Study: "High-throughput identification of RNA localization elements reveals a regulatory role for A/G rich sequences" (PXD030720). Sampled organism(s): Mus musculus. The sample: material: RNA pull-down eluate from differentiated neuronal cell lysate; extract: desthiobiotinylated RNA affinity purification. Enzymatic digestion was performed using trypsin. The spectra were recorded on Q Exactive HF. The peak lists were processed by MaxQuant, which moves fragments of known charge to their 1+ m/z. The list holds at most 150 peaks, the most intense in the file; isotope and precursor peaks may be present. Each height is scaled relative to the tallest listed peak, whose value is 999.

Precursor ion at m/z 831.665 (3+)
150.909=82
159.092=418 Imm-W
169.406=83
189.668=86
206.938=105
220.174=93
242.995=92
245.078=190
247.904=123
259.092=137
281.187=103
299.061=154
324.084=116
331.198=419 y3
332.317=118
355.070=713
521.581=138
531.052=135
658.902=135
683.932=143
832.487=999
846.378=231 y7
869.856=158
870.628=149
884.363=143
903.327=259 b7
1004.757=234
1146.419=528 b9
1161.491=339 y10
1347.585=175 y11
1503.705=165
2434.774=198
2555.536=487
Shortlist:
1. REDEDEENEWGEEEEEQPSK (confidence 90%)
Modified residues: none
Molecular formula: C100H145N27O48
Calculated monoisotopic mass: 2491.9735 Da
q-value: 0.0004
Protein: Spliceosome associated factor 3, U4/U6 recycling protein (Sart3, Q9JLI8)
Residues: 625-644
Organism: Mus musculus